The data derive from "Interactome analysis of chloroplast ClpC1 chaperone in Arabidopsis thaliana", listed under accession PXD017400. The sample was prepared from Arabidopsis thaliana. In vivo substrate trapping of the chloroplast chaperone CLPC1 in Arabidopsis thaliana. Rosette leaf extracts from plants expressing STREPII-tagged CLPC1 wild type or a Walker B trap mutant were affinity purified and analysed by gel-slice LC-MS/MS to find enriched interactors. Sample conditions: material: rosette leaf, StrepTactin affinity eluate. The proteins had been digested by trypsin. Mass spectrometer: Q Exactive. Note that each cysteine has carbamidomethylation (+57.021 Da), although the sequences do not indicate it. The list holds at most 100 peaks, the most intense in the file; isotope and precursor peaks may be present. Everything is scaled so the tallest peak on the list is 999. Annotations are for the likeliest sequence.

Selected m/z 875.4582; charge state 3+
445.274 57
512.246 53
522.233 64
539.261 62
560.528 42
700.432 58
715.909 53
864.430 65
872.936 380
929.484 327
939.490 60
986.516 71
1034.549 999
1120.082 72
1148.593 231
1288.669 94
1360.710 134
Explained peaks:
* 445.274 = y4
* 539.261 = b7-H2O
* 700.432 = y7
* 864.430 = y17-NH3++
* 872.936 = y17++
* 929.484 = y18++
* 1034.549 = y20++
* 1120.082 = y22++
* 1148.593 = y23++
* 1288.669 = y12
Call: GLGTGGNPLLGEQAAEESKDAIANALK (0.90)
Theoretical neutral mass: 2623.3453 Da | Precursor error: +2.8 ppm | Source protein: Cell division protein FtsZ homolog 1, chloroplastic (FTSZ1, Q42545) | Taxon: Arabidopsis thaliana | Measured neutral mass: 2623.353 Da | Order not shown by the fragments: G1-T4, G6-N7, P8-L9, G11-A15, E16-D20, A21-A23, N24-K27